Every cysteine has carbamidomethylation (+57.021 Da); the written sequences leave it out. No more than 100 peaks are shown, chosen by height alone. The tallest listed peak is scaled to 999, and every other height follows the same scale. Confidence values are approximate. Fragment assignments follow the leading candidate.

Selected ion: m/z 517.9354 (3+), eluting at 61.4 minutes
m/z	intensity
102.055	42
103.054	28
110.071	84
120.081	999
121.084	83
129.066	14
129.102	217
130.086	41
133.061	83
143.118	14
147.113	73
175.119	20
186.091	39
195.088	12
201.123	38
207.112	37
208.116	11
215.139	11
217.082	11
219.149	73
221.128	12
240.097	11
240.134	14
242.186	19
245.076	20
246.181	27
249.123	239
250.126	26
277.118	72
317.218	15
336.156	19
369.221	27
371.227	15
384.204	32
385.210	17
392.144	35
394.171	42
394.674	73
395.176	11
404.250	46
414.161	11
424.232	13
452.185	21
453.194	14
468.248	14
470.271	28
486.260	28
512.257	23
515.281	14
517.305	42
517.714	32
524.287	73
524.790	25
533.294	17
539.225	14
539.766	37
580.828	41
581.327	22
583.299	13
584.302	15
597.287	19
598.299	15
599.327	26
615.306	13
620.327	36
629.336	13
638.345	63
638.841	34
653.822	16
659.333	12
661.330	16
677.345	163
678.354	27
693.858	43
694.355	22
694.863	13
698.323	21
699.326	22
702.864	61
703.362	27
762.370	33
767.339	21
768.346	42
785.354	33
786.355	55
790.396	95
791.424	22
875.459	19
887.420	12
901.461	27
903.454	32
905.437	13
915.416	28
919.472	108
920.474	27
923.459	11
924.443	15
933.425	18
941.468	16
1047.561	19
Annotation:
y1 +K: 147.11
y2 +V: 246.18
y3 +A: 317.22
y4 +S: 404.25
y5 +E: 533.29
y6 +S: 620.33
y7 +G: 677.35
y9 +EL: 919.47
y10 +K: 1047.56
y10^2+: 524.29
y11^2+ +L: 580.83
y12^2+ +D: 638.35
y13^2+ +E: 702.86
b2 +FE: 277.12
b3 +D: 392.14
b6 +LKE: 762.37
y1-18: 129.10
y1-17: 130.09
y5-18: 515.28
y7-18: 659.33
y9-18: 901.46
y12-18^2+: 629.34
y13-18^2+: 693.86
a2: 249.12
precursor-17^3+: 512.26
SE internal: 217.08
LK internal: 242.19
ED internal: 245.08
LKE internal: 371.23
imm. E: 102.06
imm. F: 120.08
imm. F isotope: 121.08
a2 isotope: 250.13
y10^2+ isotope: 524.79
y11^2+ isotope: 581.33
y12^2+ isotope: 638.84
y7 isotope: 678.35
y13-18^2+ isotope: 694.36
y13-18^2+ 2nd isotope: 694.86
y13^2+ isotope: 703.36
y9 isotope: 920.47
Candidate peptides: {"FEDLKELGSESAVK": "99%"}
PTMs: none | Theoretical neutral mass: 1550.7828 Da | Matched intensity: 65% | Bonds covered: 13 of 13 | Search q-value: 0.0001 | Measured neutral mass: 1550.784 Da | Residues the ladder does not order: none

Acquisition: In terms of species, the sample is from Marchantia polymorpha. Experimental condition: run type: fraction series; material: thallus with rhizoids; pooled conditions: Tak-1, Tak-2, Mpfer-1, Mpmri-1; extract: strong cation exchange fractionation; fraction: SCX fraction 7. The proteins underwent trypsin digestion. Instrument: Q Exactive Plus (fragmentation by HCD).